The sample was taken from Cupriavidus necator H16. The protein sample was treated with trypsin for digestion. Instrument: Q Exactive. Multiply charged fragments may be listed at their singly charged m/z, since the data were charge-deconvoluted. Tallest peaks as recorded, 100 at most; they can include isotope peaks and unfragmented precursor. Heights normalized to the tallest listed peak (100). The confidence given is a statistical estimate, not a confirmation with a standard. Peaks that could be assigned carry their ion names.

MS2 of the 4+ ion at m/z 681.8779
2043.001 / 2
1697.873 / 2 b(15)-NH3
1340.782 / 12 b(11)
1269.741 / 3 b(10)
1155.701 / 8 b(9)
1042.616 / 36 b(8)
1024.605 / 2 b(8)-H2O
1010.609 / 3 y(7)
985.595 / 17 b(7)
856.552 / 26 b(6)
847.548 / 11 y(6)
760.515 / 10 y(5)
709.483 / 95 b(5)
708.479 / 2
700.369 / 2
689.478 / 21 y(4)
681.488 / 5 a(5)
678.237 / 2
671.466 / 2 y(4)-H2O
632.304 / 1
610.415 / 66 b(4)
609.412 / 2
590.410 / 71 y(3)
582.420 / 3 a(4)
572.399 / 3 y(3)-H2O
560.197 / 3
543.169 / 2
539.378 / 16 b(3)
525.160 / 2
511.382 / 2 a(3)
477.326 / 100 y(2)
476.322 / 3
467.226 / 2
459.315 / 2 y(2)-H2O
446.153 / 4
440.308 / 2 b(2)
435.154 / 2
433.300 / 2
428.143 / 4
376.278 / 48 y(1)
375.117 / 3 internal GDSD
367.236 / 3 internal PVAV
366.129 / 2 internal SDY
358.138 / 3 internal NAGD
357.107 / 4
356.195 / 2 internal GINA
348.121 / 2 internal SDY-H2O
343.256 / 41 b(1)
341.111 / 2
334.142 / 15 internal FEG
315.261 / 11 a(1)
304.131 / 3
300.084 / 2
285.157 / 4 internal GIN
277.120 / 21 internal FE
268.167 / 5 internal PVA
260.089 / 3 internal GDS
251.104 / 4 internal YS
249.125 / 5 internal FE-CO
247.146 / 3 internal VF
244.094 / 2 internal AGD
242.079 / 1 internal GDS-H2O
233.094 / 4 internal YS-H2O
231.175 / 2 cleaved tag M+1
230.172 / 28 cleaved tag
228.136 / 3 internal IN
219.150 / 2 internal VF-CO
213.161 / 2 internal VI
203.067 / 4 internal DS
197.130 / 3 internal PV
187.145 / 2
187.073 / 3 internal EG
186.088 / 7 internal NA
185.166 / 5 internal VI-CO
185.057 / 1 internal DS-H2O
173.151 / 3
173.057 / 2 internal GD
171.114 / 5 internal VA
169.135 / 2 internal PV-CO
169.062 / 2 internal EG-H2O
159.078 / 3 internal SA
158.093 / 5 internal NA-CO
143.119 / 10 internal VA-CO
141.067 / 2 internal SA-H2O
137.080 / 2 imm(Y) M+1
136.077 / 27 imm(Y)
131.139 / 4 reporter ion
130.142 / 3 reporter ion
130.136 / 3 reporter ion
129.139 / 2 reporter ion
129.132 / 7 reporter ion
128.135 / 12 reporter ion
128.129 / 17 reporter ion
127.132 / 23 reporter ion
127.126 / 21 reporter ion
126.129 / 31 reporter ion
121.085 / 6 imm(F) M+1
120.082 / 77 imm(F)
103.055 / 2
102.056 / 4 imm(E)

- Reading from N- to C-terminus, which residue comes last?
  K (lysine).

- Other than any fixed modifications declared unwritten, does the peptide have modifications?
  Modified: yes (a TMT 6/10/11-plex tag on the N-terminus and a TMT 6/10/11-plex tag on K22).

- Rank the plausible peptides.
  [+229.1629]-IPVAVFEGINAGDSDYSAVITK[+229.1629]
Match probability: 99%
Runners-up: none

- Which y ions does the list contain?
  y1, y2, y3, y4, y5, y6 and y7.

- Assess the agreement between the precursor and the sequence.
  From the calculated m/z, 681.8770, an error of +1.4 ppm follows.

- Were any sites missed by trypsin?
  No missed cleavages.